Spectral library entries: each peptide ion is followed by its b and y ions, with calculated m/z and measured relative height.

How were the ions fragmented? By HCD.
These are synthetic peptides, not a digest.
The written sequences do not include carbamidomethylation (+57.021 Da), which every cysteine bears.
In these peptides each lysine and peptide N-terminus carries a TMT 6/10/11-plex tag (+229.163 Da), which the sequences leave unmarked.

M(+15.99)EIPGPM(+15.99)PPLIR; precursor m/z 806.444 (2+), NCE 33
<peaks>
175.119 ... 59 <y1>
288.203 ... 5 <y2>
377.206 ... 27 <b1>
420.244 ... 3 <y7 2+>
497.281 ... 10 <y9 2+>
498.340 ... 3 <y4>
506.248 ... 76 <b2>
595.393 ... 38 <y5>
618.344 ... 5 <y11 2+>
619.332 ... 100 <b3>
716.385 ... 3 <b4>
773.406 ... 14 <b5>
839.481 ... 5 <y7>
896.502 ... 6 <y8>
993.555 ... 84 <y9>
1017.495 ... 10 <b7>
1106.639 ... 11 <y10>
1235.682 ... 8 <y11>
</peaks>

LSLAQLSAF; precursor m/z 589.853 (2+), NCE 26
<peaks>
166.086 ... 28 <y1>
237.123 ... 30 <y2>
324.155 ... 7 <y3>
343.254 ... 2 <b1>
430.286 ... 3 <b2>
437.239 ... 4 <y4>
543.370 ... 15 <b3>
614.407 ... 39 <b4>
742.466 ... 100 <b5>
749.419 ... 5 <y7>
855.550 ... 30 <b6>
942.582 ... 27 <b7>
1013.619 ... 7 <b8>
</peaks>

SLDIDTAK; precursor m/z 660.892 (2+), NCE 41
<peaks>
317.202 ... 33 <b1>
376.276 ... 33 <y1>
430.286 ... 13 <b2>
447.313 ... 22 <y2>
545.313 ... 100 <b3>
548.361 ... 49 <y3>
658.397 ... 11 <b4>
663.387 ... 23 <y4>
773.424 ... 53 <b5>
776.472 ... 24 <y5>
874.472 ... 14 <b6>
891.498 ... 12 <y6>
945.509 ... 7 <b7>
1004.583 ... 8 <y7>
</peaks>

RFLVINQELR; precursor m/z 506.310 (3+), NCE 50
<peaks>
175.119 ... 100 <y1>
193.639 ... 72 <b1 2+>
267.173 ... 26 <b2 2+>
288.203 ... 67 <y2>
323.716 ... 25 <b3 2+>
373.250 ... 25 <b4 2+>
386.271 ... 27 <b1>
417.246 ... 8 <y3>
429.792 ... 12 <b5 2+>
486.813 ... 18 <b6 2+>
533.340 ... 12 <b2>
545.304 ... 8 <y4>
550.843 ... 2 <b7 2+>
646.424 ... 25 <b3>
659.347 ... 20 <y5>
745.492 ... 20 <b4>
772.431 ... 12 <y6>
858.576 ... 4 <b5>
871.500 ... 5 <y7>
972.619 ... 8 <b6>
984.584 ... 2 <y8>
1131.652 ... 2 <y9>
</peaks>

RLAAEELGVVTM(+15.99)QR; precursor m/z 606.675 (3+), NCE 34
<peaks>
175.119 ... 22 <y1>
276.134 ... 4 <y4 2+>
285.700 ... 3 <b3 2+>
303.178 ... 5 <y2>
321.218 ... 3 <b4 2+>
325.668 ... 3 <y5 2+>
385.740 ... 36 <b5 2+>
450.261 ... 100 <b6 2+>
506.803 ... 48 <b7 2+>
535.314 ... 86 <b8 2+>
551.261 ... 27 <y4>
584.848 ... 72 <b9 2+>
634.382 ... 28 <b10 2+>
650.329 ... 34 <y5>
684.906 ... 12 <b11 2+>
749.397 ... 9 <y6>
770.472 ... 8 <b5>
806.419 ... 29 <y7>
899.515 ... 18 <b6>
919.503 ... 5 <y8>
1012.599 ... 4 <b7>
1069.620 ... 14 <b8>
1168.689 ... 3 <b9>
</peaks>

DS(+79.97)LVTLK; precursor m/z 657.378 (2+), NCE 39
<peaks>
345.197 ... 100 <b1>
376.276 ... 95 <y1>
489.360 ... 43 <y2>
512.195 ... 10 <b2>
590.407 ... 75 <y3>
689.476 ... 33 <y4>
724.348 ... 8 <b4>
802.560 ... 22 <y5>
969.558 ... 3 <y6>
</peaks>

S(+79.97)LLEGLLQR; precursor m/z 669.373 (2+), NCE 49
<peaks>
175.119 ... 100 <y1>
303.178 ... 15 <y2>
397.169 ... 16 <b1>
416.262 ... 9 <y3>
510.253 ... 7 <b2>
529.346 ... 3 <y4>
586.367 ... 49 <y5>
623.337 ... 8 <b3>
715.410 ... 16 <y6>
809.401 ... 7 <b5>
828.494 ... 9 <y7>
941.578 ... 7 <y8>
</peaks>

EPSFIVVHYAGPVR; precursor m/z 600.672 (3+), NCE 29
<peaks>
175.119 ... 15 <y1>
359.213 ... 10 <b1>
371.240 ... 5 <y3>
400.214 ... 75 <y7 2+>
428.262 ... 26 <y4>
449.748 ... 21 <y8 2+>
499.299 ... 66 <y5>
543.298 ... 10 <b3>
555.825 ... 10 <y10 2+>
569.827 ... 58 <b8 2+>
651.358 ... 27 <b9 2+>
662.362 ... 100 <y6>
686.877 ... 22 <b10 2+>
690.366 ... 62 <b4>
715.388 ... 10 <b11 2+>
721.401 ... 12 <y13 2+>
799.421 ... 94 <y7>
803.450 ... 73 <b5>
813.448 ... 9 <b13 2+>
898.489 ... 35 <y8>
902.518 ... 62 <b6>
997.558 ... 17 <y9>
1001.587 ... 64 <b7>
</peaks>

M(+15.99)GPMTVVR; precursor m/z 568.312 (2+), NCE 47
<peaks>
175.119 ... 100 <y1>
274.187 ... 9 <y2>
373.256 ... 15 <y3>
377.206 ... 4 <b1>
434.227 ... 8 <b2>
474.303 ... 5 <y4>
605.344 ... 2 <y5>
662.320 ... 2 <b4>
702.397 ... 8 <y6>
759.418 ... 27 <y7>
763.368 ... 3 <b5>
</peaks>

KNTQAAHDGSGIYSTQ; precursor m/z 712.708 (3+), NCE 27
<peaks>
147.076 ... 55 <y1>
248.124 ... 45 <y2>
335.156 ... 11 <y3>
498.219 ... 16 <y4>
605.359 ... 12 <b7 2+>
662.872 ... 28 <b8 2+>
691.383 ... 18 <b9 2+>
763.410 ... 28 <b11 2+>
819.952 ... 100 <b12 2+>
901.484 ... 89 <b13 2+>
945.000 ... 32 <b14 2+>
995.523 ... 22 <b15 2+>
</peaks>

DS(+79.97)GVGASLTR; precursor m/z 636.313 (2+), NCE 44
<peaks>
175.119 ... 100 <y1>
276.167 ... 13 <y2>
345.197 ... 59 <b1>
389.251 ... 10 <y3>
476.283 ... 9 <y4>
512.195 ... 3 <b2>
547.320 ... 3 <y5>
604.341 ... 18 <y6>
668.285 ... 5 <b4>
703.410 ... 6 <y7>
725.307 ... 10 <b5>
760.431 ... 19 <y8>
</peaks>

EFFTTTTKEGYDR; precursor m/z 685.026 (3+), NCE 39
<peaks>
175.119 ... 100 <y1>
359.213 ... 34 <b1>
506.281 ... 25 <b2>
510.231 ... 41 <y4>
599.817 ... 9 <y8 2+>
653.350 ... 27 <b3>
700.865 ... 17 <y10 2+>
707.903 ... 25 <b8 2+>
754.397 ... 10 <b4>
772.424 ... 28 <b9 2+>
774.399 ... 12 <y11 2+>
800.935 ... 14 <b10 2+>
847.933 ... 38 <y12 2+>
855.445 ... 8 <b5>
939.980 ... 68 <b12 2+>
</peaks>